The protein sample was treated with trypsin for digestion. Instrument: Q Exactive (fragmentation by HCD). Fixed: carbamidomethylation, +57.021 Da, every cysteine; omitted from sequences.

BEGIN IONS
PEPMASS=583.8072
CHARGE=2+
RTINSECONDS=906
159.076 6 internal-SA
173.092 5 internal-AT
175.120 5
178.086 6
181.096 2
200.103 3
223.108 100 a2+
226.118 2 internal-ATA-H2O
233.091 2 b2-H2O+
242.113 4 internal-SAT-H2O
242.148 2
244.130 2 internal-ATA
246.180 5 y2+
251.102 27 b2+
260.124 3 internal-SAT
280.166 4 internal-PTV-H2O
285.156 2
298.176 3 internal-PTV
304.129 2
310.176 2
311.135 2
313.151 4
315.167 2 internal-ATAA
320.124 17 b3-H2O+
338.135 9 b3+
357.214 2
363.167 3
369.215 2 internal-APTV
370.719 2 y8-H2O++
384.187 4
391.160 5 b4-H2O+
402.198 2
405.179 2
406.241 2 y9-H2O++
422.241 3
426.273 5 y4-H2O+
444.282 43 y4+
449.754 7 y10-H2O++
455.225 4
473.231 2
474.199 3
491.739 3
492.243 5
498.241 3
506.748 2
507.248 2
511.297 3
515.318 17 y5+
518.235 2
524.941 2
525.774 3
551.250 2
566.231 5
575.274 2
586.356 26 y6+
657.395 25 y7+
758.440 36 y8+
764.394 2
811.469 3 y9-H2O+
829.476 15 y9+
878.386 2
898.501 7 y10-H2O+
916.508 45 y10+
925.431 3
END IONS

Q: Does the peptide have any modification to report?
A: No, there is none to report.

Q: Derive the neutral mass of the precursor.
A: From (m/z − 1.00728) × 2 we get 1165.600 Da.

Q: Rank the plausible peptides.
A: SYSATAAAPTVK [99%]